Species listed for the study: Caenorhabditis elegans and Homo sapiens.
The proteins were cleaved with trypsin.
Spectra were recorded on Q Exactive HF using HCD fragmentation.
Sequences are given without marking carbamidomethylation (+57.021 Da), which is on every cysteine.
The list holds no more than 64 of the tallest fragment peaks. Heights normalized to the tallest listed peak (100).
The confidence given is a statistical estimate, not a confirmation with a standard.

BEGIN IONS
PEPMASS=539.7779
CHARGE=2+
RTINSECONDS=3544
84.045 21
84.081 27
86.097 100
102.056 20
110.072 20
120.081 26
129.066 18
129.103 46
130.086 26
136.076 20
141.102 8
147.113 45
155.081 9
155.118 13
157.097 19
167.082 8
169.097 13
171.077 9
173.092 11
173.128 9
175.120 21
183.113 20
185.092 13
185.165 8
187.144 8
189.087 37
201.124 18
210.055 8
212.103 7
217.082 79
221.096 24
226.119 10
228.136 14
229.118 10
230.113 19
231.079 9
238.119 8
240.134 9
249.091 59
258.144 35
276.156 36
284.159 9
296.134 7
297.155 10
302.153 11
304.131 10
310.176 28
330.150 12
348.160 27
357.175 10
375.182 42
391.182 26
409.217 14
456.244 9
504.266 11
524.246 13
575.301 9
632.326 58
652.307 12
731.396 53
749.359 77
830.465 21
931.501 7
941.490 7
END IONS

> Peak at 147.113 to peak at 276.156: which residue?
The distance between the peaks is 129.043, which fits the residue mass of glutamate (E), 129.043.

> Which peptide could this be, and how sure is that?
M[+15.9949]TVVGALDEK (prob. 99%)

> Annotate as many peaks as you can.
ion	m/z
imm E-18	84.045
imm K-17	84.081
imm L/I	86.097
imm E	102.056
y1-18	129.103
y1-17	130.086
y1	147.113
b2-64	185.092
a2	221.096
internal VGA	228.136
b2-18	231.079
b2	249.091
y2-18	258.144
y2	276.156
b3-64	284.159
b3-18	330.150
b3	348.160
internal GALD	357.175
y3	391.182
y4	504.266
y5	575.301
y6	632.326
y7	731.396
y8	830.465
y9	931.501

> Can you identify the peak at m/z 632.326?
m/z: 632.326 | Ion: y6 | Description: the last 6 residues (GALDEK), charge 1+

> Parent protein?
RNA-binding protein RO60 (rop-1, Q27274, Caenorhabditis elegans), residues 394 to 403.